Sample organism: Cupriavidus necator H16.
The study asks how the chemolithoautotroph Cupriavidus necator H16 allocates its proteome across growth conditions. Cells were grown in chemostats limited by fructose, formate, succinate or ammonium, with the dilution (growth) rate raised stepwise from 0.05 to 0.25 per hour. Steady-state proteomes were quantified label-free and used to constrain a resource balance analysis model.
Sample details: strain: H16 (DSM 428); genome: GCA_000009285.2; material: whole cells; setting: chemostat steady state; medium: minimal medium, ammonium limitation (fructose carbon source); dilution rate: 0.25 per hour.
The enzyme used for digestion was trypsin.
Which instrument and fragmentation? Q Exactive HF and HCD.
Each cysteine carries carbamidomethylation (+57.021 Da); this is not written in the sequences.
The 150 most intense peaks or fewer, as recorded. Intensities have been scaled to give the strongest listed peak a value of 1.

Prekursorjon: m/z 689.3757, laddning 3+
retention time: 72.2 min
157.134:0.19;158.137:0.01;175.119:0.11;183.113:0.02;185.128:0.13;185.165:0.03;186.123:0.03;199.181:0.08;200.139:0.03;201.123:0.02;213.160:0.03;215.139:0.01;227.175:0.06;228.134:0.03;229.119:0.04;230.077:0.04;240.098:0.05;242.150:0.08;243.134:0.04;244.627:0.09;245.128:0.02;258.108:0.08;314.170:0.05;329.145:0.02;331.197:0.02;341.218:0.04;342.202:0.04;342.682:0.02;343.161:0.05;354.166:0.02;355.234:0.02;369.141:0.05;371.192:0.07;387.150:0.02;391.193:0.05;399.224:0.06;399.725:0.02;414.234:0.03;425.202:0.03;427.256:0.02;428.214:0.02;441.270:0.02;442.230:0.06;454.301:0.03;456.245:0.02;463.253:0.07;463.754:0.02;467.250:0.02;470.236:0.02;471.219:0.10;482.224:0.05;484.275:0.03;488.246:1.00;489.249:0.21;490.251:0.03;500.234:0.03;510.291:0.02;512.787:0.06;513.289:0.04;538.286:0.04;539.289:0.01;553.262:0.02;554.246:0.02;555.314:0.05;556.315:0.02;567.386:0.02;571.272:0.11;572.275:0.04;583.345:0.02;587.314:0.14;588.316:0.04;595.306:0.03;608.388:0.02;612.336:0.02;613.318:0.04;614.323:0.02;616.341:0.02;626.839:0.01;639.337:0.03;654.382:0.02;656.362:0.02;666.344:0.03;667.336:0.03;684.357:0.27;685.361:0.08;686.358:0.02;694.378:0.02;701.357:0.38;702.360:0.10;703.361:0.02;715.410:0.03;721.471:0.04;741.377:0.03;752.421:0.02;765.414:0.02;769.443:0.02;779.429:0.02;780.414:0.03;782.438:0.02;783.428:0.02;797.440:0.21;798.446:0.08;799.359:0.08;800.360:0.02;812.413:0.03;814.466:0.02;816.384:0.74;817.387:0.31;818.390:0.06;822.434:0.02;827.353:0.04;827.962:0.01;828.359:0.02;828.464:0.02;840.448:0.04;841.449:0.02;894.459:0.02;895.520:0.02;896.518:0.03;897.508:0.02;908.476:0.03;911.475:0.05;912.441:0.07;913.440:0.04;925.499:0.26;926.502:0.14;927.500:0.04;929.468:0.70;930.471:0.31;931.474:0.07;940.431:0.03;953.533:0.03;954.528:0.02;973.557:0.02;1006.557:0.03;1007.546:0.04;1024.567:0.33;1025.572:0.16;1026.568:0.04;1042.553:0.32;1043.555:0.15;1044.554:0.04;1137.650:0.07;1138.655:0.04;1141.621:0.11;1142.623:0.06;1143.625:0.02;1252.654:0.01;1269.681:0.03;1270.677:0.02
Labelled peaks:
a2: 157.134
a2 isotope: 158.137
y1: 175.119
b2: 185.128
internal-VL-CO: 185.165
internal-LL-CO: 199.181
internal-QV-CO: 200.139
internal-ID-CO: 201.123
internal-VL: 213.160
internal-LE-CO: 215.139
internal-LL: 227.175
internal-QV: 228.134
internal-ID: 229.119
internal-DN: 230.077
internal-EQ-H2O: 240.098
internal-LQ: 242.150
internal-LE: 243.134
y4++: 244.627
y4++ isotope: 245.128
internal-EQ: 258.108
b3: 314.170
internal-DNV: 329.145
internal-LQV: 341.218
internal-LID: 342.202
internal-IDN: 343.161
internal-LLQ: 355.234
internal-EQE-H2O: 369.141
internal-LEQ: 371.192
internal-EQE: 387.150
y3: 391.193
a4: 414.234
b4-NH3: 425.202
internal-VLID: 441.270
b4: 442.230
internal-LLQV: 454.301
internal-LIDN: 456.245
y4-H2O: 470.236
y4-NH3: 471.219
internal-QELL: 484.275
y4: 488.246
y4 isotope: 489.249
y4 2nd isotope: 490.251
internal-LEQE: 500.234
b5-H2O: 553.262
b5-NH3: 554.246
b5: 571.272
b5 isotope: 572.275
y5: 587.314
y5 isotope: 588.316
a6: 656.362
b6-H2O: 666.344
b6-NH3: 667.336
b6: 684.357
b6 isotope: 685.361
b6 2nd isotope: 686.358
y6: 701.357
y6 isotope: 702.360
y6 2nd isotope: 703.361
a7: 769.443
b7-H2O: 779.429
b7-NH3: 780.414
b7: 797.440
b7 isotope: 798.446
y7-NH3: 799.359
y7-NH3 isotope: 800.360
y7: 816.384
y7 isotope: 817.387
y7 2nd isotope: 818.390
a8: 897.508
b8-NH3: 908.476
y8-NH3: 912.441
y8-NH3 isotope: 913.440
b8: 925.499
b8 isotope: 926.502
b8 2nd isotope: 927.500
y8: 929.468
y8 isotope: 930.471
y8 2nd isotope: 931.474
b9-H2O: 1006.557
b9-NH3: 1007.546
b9: 1024.567
b9 isotope: 1025.572
b9 2nd isotope: 1026.568
y9: 1042.553
y9 isotope: 1043.555
y9 2nd isotope: 1044.554
b10: 1137.650
b10 isotope: 1138.655
y10: 1141.621
y10 isotope: 1142.623
y10 2nd isotope: 1143.625
y11-NH3: 1252.654
y11: 1269.681
y11 isotope: 1270.677
Candidate peptides: {"ALEQELLQVLIDNVPSER": 0.99}
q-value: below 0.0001 | From protein: Protein phosphatase CheZ (cheZ1, Q0K4M8) | Residues: 154-171 | Organism: Cupriavidus necator | Observed mass: 2065.105 Da